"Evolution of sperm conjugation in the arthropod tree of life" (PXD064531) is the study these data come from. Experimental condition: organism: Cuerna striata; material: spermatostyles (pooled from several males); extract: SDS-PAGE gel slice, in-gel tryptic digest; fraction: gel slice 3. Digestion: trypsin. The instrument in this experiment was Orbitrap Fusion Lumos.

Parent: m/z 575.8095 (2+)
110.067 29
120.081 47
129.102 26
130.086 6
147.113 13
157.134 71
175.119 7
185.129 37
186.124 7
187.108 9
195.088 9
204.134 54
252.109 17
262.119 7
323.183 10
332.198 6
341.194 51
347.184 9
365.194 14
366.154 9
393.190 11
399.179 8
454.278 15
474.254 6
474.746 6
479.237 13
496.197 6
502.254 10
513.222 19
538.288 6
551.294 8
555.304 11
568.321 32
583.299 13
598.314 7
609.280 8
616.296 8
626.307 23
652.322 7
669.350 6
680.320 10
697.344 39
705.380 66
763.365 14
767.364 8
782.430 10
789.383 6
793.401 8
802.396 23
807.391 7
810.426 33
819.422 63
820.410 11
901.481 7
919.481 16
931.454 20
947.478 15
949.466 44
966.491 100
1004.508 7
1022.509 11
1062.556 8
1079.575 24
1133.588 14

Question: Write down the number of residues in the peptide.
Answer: A total of 10 residues.

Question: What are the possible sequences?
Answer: {"ALFNHNIHGK": "secure"}

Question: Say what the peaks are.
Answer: [(120.081, "immonium F"), (129.102, "y1-H2O"), (130.086, "y1-NH3"), (147.113, "y1"), (157.134, "a2"), (185.129, "b2"), (186.124, "y2-H2O"), (187.108, "y2-NH3"), (195.088, "internal HG"), (204.134, "y2"), (252.109, "internal NH"), (262.119, "internal FN"), (323.183, "y3-H2O"), (332.198, "b3"), (341.194, "y3"), (365.194, "internal HNI"), (366.154, "internal NHN"), (399.179, "internal FNH"), (454.278, "y4"), (479.237, "internal NHNI"), (502.254, "internal HNIH"), (513.222, "internal FNHN"), (551.294, "y5-NH3"), (555.304, "a5"), (568.321, "y5"), (583.299, "b5"), (669.350, "a6"), (680.320, "b6-NH3"), (697.344, "b6"), (705.380, "y6"), (782.430, "a7"), (793.401, "b7-NH3"), (802.396, "y7-NH3"), (810.426, "b7"), (819.422, "y7"), (947.478, "b8"), (949.466, "y8-NH3"), (966.491, "y8"), (1004.508, "b9"), (1062.556, "y9-NH3"), (1079.575, "y9")]